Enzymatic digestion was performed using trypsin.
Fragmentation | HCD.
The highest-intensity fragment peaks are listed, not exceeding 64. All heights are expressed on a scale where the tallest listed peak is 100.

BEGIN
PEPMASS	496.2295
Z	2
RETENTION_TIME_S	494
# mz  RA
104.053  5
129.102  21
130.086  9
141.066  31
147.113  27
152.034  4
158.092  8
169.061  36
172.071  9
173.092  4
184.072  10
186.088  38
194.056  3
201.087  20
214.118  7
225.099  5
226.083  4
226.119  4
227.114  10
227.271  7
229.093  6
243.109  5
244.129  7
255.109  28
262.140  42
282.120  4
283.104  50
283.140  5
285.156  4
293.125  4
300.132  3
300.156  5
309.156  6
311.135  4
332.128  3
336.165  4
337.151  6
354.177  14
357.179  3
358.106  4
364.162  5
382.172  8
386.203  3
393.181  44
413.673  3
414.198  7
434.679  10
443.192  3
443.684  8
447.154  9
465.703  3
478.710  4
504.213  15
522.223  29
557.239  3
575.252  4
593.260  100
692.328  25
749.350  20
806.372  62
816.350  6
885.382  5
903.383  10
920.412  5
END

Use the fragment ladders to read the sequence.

The precursor ion (m/z 496.2295, charge 2+) has a neutral mass of 990.444 Da.

With water plus a proton (19.018) as the starting point, the y ladder from the C-terminus reads:
y1 147.113: +128.095 = K
y2 262.140: +115.027 = D
y3 393.181: +131.041 = M
y4 522.223: +129.042 = E
y5 593.260: +71.037 = A
y6 692.328: +99.068 = V
y7 749.350: +57.022 = G
y8 806.372: +57.022 = G
y9 920.412: +114.040 = N
How far from the last y ion to MH+? 71.04 = A

From the N-terminus, the b series, with one proton (1.007) as its origin:
b2 186.088: +185.081 = possibly A + N, or G + Q (order not shown)
b3 243.109: +57.021 = G
b4 300.132: +57.023 = G

ANGGVAEMDK, calculated mass 990.444 Da, is the peptide that was matched.

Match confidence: 0.99
Peak assignments: 593.260 = y5, 806.372 = y8, 283.104 = b4-NH3, 393.181 = y3, 262.140 = y2, 186.088 = b2, 169.061 = b2-NH3, 522.223 = y4, 147.113 = y1, 692.328 = y6, 129.102 = y1-H2O, 749.350 = y7, 201.087 = AE internal, 504.213 = y4-H2O, 903.383 = y9-NH3, 130.086 = y1-NH3, 172.071 = NG internal, 447.154 = AEMD internal, 158.092 = a2, 382.172 = b5-NH3, 214.118 = GGV internal, 244.129 = y2-H2O, 229.093 = NGG internal, 243.109 = b3, 300.156 = VAE internal, 920.412 = y9, 104.053 = imm M, 225.099 = b3-H2O, 173.092 = AE-CO internal, 226.083 = b3-NH3, 285.156 = GGVA internal, 575.252 = y5-H2O, 282.120 = b4-H2O, 300.132 = b4, 332.128 = AEM internal, 357.179 = GVAE internal